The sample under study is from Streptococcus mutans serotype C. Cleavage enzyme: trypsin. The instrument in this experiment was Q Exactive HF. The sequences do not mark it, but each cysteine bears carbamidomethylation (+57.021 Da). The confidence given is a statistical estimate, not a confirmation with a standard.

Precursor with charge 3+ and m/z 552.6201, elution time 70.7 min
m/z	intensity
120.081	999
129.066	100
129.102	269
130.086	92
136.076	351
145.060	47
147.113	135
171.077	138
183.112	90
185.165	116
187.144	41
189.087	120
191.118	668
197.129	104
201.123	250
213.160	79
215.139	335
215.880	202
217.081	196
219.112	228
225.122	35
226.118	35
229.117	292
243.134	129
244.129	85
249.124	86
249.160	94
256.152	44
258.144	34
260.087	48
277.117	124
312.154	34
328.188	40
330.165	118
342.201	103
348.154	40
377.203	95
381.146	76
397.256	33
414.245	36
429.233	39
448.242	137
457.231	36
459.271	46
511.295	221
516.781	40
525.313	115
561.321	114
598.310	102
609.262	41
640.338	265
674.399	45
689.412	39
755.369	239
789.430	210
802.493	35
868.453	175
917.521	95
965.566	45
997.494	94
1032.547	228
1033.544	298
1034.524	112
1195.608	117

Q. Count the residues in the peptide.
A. It has 14 residues.

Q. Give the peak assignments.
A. 147.113 = y1, 377.203 = y3, 448.242 = y4, 561.321 = y5, 674.399 = y6, 789.430 = y7, 917.521 = y8, 459.271 = y8++, 1032.547 = y9, 516.781 = y9++, 1195.608 = y10, 598.310 = y10++, 219.112 = b2, 348.154 = b3, 640.338 = b11++, 755.369 = b13++, 129.102 = y1-H2O, 130.086 = y1-NH3, 258.144 = y2-H2O, 191.118 = a2, 201.123 = int DL-CO, 215.139 = int EI-CO, 225.122 = int EI-H2O, 229.117 = int DL, 243.134 = int EI, 244.129 = int N[Deamidated]K, 249.124 = int FE-CO, 277.117 = int FE, 342.201 = int DLL, 120.081 = Imm-F, 136.076 = Imm-Y

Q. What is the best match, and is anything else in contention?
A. AFEIYN[Deamidated]KDLLATEK
Confidence in the match: 99%
Not ruled out: -